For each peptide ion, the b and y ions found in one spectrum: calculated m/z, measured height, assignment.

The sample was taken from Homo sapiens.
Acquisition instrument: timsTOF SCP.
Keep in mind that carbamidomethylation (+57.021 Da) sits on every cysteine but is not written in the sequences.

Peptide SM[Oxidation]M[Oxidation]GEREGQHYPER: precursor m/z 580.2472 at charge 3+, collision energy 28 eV
382.1101 ... 637 b3
401.2143 ... 999 y3
679.3158 ... 490 y11²⁺
752.8335 ... 970 y12²⁺
853.3179 ... 823 b7
910.3394 ... 372 b8

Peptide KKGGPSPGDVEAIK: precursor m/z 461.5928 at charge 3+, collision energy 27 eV
260.1969 ... 689 y2
326.6925 ... 422 b7²⁺
331.2340 ... 631 y3
366.2003 ... 595 y7²⁺
371.2401 ... 595 b4
412.7167 ... 238 b9²⁺
414.7267 ... 602 y8²⁺
458.2427 ... 361 y9²⁺
460.2766 ... 346 y4
462.2509 ... 447 b10²⁺
468.2929 ... 220 b5
506.7691 ... 332 y10²⁺
526.7722 ... 577 b11²⁺
535.2798 ... 371 y11²⁺
555.3250 ... 415 b6
559.3450 ... 411 y5
562.2908 ... 364 b12²⁺
618.8328 ... 472 b13²⁺
627.8381 ... 321 y13²⁺
674.3719 ... 310 y6
709.3992 ... 170 b8
731.3934 ... 999 y7
824.4261 ... 263 b9
828.4462 ... 696 y8
915.4782 ... 123 y9
1123.5742 ... 32 b12

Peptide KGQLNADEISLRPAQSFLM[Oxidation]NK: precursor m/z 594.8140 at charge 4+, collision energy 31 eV
261.1557 ... 799 y2
314.1823 ... 947 b3
364.1903 ... 443 b7²⁺
408.1911 ... 591 y3
427.2664 ... 756 b4
428.7116 ... 851 b8²⁺
485.2536 ... 808 b9²⁺
521.2752 ... 747 y4
528.7697 ... 808 b10²⁺
541.3093 ... 521 b5
612.3464 ... 530 b6
660.8583 ... 608 y11²⁺
663.3622 ... 860 b12²⁺
668.3436 ... 504 y5
704.3743 ... 964 y12²⁺
727.3734 ... 999 b7
747.4072 ... 782 b14²⁺
755.3756 ... 556 y6
760.9163 ... 842 y13²⁺
811.4365 ... 704 b15²⁺
856.4159 ... 747 b8
882.9511 ... 730 y15²⁺
883.4342 ... 956 y7
918.4697 ... 400 y16²⁺
969.5000 ... 808 b9
1051.5240 ... 391 y9